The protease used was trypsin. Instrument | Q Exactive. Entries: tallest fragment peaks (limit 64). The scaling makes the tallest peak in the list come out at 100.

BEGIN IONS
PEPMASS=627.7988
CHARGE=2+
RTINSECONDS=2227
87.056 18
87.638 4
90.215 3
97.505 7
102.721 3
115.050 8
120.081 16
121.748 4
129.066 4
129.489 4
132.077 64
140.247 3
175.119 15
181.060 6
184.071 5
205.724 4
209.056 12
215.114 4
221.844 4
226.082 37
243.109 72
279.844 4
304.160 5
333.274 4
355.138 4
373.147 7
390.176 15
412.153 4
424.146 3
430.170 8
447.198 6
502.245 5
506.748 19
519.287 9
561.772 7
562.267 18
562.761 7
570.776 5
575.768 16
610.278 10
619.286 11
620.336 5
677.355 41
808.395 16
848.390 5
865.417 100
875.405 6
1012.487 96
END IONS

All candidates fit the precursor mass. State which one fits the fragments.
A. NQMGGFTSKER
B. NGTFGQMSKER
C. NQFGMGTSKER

NQFGMGTSKER, choice C. The b and y ion matches total 8 for A, 4 for B and 13 for C.

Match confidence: 0.99
Fragment annotation: y1 = 175.119, y2 = 304.160, y4 = 519.287, y5 = 620.336, y6 = 677.355, y7 = 808.395, y8 = 865.417, y9 = 1012.487, y9++ = 506.748, y10++ = 570.776, b2 = 243.109, b3 = 390.176, b4 = 447.198, y8-NH3 = 848.390, y10-H2O++ = 561.772, y10-NH3++ = 562.267, b2-NH3 = 226.082, b3-NH3 = 373.147, b4-NH3 = 430.170, a1 = 87.056, a2 = 215.114, prec-NH3++ = 619.286, F immonium = 120.081